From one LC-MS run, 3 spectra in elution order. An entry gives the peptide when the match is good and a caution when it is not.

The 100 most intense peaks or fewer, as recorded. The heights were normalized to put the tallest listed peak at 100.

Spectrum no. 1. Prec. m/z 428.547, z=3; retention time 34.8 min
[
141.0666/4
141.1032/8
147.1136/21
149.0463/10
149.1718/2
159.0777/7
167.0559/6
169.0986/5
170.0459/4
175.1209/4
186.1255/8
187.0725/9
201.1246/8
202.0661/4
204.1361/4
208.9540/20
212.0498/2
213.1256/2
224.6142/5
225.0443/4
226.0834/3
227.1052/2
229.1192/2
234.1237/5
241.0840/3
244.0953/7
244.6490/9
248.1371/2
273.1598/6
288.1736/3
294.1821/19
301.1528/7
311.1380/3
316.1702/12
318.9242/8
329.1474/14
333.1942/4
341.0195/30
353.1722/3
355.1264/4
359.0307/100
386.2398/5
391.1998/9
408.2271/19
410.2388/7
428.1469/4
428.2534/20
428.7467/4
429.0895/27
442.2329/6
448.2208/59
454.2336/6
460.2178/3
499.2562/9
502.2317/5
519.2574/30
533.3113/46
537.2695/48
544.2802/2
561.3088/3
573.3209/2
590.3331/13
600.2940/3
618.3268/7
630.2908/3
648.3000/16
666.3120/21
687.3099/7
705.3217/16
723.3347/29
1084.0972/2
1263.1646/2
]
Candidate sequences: {"[+57.0215]-FKDLGEENFK": "moderate"}
Neutral mass: 1282.619 Da
Peak labels: 147.1136 y1+, 294.1821 y2+, 408.2271 y3+, 537.2695 y4+, 666.3120 y5+, 723.3347 y6+, 333.1942 b2+, 448.2208 b3+, 224.6142 b3++, 561.3088 b4+, 618.3268 b5+, 391.1998 y3-NH3+, 519.2574 y4-H2O+, 648.3000 y5-H2O+, 705.3217 y6-H2O+, 316.1702 b2-NH3+, 544.2802 b4-NH3+, 301.1528 b5-NH3++, 533.3113 a4+, 590.3331 a5+, 159.0777 internal GE-CO, 187.0725 internal GE, 201.1246 internal DL-CO, 226.0834 internal EN-H2O, 229.1192 internal DL, 244.0953 internal EN

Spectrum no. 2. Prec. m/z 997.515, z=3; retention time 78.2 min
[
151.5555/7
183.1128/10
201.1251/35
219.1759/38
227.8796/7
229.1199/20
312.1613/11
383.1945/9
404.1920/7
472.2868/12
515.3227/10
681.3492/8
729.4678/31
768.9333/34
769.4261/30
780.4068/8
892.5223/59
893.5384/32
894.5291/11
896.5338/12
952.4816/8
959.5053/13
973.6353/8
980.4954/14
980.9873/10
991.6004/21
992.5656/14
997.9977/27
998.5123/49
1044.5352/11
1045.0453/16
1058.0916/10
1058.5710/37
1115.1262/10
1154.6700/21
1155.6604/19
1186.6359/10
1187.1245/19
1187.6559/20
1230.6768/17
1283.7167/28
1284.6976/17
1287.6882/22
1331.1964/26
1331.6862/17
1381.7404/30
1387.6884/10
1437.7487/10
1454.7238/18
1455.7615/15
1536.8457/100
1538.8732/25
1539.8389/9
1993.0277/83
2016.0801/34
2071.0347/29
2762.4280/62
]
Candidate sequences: unknown
Neutral mass: 2989.523 Da

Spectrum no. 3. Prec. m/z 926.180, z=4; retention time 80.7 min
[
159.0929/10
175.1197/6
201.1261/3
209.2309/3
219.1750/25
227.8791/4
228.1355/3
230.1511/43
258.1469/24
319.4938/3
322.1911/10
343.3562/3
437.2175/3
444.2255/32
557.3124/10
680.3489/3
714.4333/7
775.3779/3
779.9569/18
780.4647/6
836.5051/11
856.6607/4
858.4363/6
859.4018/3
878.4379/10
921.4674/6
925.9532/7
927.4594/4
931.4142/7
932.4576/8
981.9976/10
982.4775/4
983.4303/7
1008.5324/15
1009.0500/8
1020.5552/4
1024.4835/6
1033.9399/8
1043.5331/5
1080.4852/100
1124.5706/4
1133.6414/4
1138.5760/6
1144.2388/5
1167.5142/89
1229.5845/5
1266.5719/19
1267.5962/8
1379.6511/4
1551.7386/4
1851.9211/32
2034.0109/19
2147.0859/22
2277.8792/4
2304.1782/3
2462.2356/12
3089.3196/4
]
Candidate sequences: {"[+57.0215]-SLWIGYSFLMHTAAGDEGGGQSLVSPGSC[+57.0215]LEDFR": "very low"}
Neutral mass: 3700.691 Da
Peak labels: 175.1197 y1+, 322.1911 y2+, 437.2175 y3+, 983.4303 y8+, 1080.4852 y9+, 1167.5142 y10+, 1266.5719 y11+, 1379.6511 y12+, 258.1469 b2+, 444.2255 b3+, 557.3124 b4+, 1124.5706 b9+, 230.1511 a2+, 201.1261 internal SL, 159.0929 immonium W

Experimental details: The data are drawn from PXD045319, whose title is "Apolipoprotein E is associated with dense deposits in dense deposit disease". The sample was prepared from Homo sapiens. The study compares the glomerular proteome of two forms of C3 glomerulopathy, dense deposit disease and C3 glomerulonephritis, to explain why deposits appear dense only in dense deposit disease. Glomeruli were laser-microdissected from kidney biopsies of patient cases and controls and analysed by label-free LC-MS/MS. The digestion used trypsin.